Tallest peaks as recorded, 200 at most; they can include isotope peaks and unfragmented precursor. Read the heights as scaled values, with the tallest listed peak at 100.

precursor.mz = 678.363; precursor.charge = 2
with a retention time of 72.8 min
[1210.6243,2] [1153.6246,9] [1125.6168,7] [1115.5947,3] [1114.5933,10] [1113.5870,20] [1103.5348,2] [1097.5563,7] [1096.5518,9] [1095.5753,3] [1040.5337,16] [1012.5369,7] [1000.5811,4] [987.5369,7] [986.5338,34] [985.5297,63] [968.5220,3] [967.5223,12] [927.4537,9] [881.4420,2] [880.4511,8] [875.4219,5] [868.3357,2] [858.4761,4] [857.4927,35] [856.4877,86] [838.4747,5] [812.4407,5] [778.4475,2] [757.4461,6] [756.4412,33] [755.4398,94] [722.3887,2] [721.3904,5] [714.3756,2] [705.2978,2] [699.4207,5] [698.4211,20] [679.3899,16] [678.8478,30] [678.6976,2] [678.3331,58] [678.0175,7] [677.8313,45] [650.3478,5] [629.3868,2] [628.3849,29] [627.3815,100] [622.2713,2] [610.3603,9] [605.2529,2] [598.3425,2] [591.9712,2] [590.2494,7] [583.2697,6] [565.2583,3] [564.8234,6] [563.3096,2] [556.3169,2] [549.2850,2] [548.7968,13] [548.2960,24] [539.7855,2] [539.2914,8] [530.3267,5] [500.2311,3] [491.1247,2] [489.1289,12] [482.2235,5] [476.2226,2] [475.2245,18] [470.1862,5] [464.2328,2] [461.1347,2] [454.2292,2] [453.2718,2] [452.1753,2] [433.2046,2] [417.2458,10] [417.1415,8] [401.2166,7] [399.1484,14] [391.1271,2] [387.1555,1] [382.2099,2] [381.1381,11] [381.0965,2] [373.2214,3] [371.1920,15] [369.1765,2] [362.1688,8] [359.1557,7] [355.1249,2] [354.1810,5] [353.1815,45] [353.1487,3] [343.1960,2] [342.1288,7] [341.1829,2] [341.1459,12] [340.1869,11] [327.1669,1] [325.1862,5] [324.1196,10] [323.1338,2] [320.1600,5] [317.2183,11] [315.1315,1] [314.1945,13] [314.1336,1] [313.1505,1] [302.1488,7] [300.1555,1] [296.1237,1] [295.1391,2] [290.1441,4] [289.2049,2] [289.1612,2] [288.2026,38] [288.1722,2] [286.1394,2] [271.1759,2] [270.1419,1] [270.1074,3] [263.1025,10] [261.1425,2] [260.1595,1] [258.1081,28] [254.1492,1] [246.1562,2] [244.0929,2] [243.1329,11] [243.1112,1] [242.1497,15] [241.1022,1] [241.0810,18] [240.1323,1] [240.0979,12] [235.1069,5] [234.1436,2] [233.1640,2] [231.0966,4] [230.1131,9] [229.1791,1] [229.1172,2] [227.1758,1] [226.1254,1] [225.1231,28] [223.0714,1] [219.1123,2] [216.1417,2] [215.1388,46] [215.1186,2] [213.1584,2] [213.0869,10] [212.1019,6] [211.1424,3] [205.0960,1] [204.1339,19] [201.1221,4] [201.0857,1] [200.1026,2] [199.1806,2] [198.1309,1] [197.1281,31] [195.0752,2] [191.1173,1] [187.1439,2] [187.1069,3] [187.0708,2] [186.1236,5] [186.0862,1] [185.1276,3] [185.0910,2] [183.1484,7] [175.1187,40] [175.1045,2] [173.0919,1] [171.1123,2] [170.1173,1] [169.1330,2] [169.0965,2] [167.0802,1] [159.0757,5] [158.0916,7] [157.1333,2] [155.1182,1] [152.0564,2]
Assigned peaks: 175.1187 y1 +R, 288.2026 y2 +I, 417.2458 y3 +E, 530.3267 y4 +I, 627.3815 y5 +P, 698.4211 y6 +A, 755.4398 y7 +G, 856.4877 y8 +T, 985.5297 y9 +E, 1113.5870 y10 +Q, 243.1329 b2 +EL, 371.1920 b3 +Q, 500.2311 b4 +E, 158.0916 y1-NH3, 271.1759 y2-NH3, 610.3603 y5-NH3, 838.4747 y8-H2O, 967.5223 y9-H2O, 1095.5753 y10-H2O, 1096.5518 y10-NH3, 548.2960 y10-H2O++, 225.1231 b2-H2O, 353.1815 b3-H2O, 482.2235 b4-H2O, 583.2697 b5-H2O, 215.1388 a2, 343.1960 a3, 159.0757 TG internal, 169.0965 AP internal, 183.1484 PI-CO internal, 211.1424 PI internal, 212.1019 TGA-H2O internal, 213.0869 ET-H2O internal, 230.1131 TGA internal, 231.0966 ET internal, 240.0979 QE-H2O internal, 242.1497 LQ internal, 258.1081 QE internal, 327.1669 TGAP internal, 340.1869 PIE internal, 341.1459 QET-H2O internal, 359.1557 QET internal, 453.2718 PIEI internal, 216.1417 a2 isotope, 226.1254 b2-H2O isotope, 241.1022 QE-H2O internal isotope, 289.2049 y2 isotope, 548.7968 y10-H2O++ isotope, 628.3849 y5 isotope, 629.3868 y5 2nd isotope, 699.4207 y6 isotope, 756.4412 y7 isotope, 757.4461 y7 2nd isotope, 857.4927 y8 isotope, 968.5220 y9-H2O isotope, 986.5338 y9 isotope, 987.5369 y9 2nd isotope, 1097.5563 y10-NH3 isotope, 1114.5933 y10 isotope, 1115.5947 y10 2nd isotope
Likeliest peptide: ELQETGAPIEIR (near certain)
Calculated mass: 1354.7092 Da | Bond coverage: 10 of 11 | Protein match: Monooxygenase family protein (SPO0682, Q5LVL8) | Position in protein: 139-150 | Precursor neutral mass: 1354.711 Da | Residues whose order the peaks leave open: E1-L2

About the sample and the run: Species listed for the study: Alteromonas macleodii and Ruegeria pomeroyi DSS-3. Conditions of this sample: strain: DSS-3; material: cells; medium: acetate. Proteolysis was carried out with trypsin. Instrument | Orbitrap Fusion.